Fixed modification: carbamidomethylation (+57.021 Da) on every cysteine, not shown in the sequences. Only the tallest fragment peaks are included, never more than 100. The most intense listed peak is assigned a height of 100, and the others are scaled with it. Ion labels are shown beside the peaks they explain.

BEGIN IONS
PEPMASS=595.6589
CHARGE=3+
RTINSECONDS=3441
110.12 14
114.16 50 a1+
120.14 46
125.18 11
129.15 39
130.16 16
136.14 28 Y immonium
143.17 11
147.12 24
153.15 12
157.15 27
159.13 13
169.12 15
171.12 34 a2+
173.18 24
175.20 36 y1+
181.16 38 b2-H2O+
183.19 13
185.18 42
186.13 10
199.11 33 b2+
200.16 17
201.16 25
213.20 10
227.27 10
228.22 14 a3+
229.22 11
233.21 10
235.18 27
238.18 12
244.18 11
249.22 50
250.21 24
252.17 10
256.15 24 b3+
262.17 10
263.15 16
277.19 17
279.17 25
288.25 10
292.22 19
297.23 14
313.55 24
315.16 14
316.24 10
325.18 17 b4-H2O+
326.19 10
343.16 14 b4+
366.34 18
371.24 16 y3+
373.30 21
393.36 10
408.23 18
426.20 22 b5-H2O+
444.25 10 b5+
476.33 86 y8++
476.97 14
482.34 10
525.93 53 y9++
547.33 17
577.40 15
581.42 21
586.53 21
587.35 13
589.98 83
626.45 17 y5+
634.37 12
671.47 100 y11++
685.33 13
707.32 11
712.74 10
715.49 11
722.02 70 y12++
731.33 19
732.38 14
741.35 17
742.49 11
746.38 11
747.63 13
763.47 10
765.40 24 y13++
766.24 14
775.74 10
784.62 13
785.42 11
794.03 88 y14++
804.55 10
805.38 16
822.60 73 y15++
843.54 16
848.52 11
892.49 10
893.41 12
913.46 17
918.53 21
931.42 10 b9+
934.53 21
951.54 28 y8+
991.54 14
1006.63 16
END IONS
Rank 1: (+42.01)-VGGSTYQVPVEVRPVR - very likely, 85%
Modifications: acetylation on the N-terminus | Elemental formula: C79H129N23O24 | Explained intensity: 40%

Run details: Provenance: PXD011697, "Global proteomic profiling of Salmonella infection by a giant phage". Experimental condition: organism: Salmonella enterica serovar Typhimurium; material: cells; medium: M9CA medium with glucose. The protease used was trypsin. These spectra were measured on Orbitrap Fusion Lumos. Expect fragment mass errors of up to 0.5 m/z.